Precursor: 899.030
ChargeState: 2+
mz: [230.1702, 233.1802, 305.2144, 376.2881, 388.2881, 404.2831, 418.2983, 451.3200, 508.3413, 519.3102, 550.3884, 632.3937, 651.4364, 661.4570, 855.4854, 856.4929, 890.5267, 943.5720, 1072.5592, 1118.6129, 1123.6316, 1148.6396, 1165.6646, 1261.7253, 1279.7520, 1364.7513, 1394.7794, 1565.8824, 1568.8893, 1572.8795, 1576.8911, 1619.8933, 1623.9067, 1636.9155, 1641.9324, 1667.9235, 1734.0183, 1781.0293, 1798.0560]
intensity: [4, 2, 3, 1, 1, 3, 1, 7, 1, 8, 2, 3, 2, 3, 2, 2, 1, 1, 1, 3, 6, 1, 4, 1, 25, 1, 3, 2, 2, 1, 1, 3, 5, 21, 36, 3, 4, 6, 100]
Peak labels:
451.3200,y1
508.3413,y2
855.4854,y5
1165.6646,y8
404.2831,b1
519.3102,b2
632.3937,b3
1148.6396,y8-NH3
1261.7253,y9-NH3
376.2881,a1
305.2144,cleaved tag
Proposed peptide: (tmtpro)-VDLPGRPSYGK(tmtpro), fairly high, 90%
Molecular formula: C69[13C]14H135N17[15N]4O22 | Explained intensity: 13% | Bonds covered: 6 of 10 | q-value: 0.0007 | Protein: Neuroblast differentiation-associated protein AHNAK-like (LOC103049786, A0A9F3QUL8) | Position in protein: 211-221

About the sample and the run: The sample derives from Python bivittatus. Conditions of this sample: material: heart ventricle tissue; mixed: pooled feeding timepoints (TMT multiplex). Proteolysis was carried out with trypsin. The mass spectrometer used for acquisition was Q Exactive HF-X. Where isotope peaks gave a fragment's charge, it was converted to its singly charged m/z.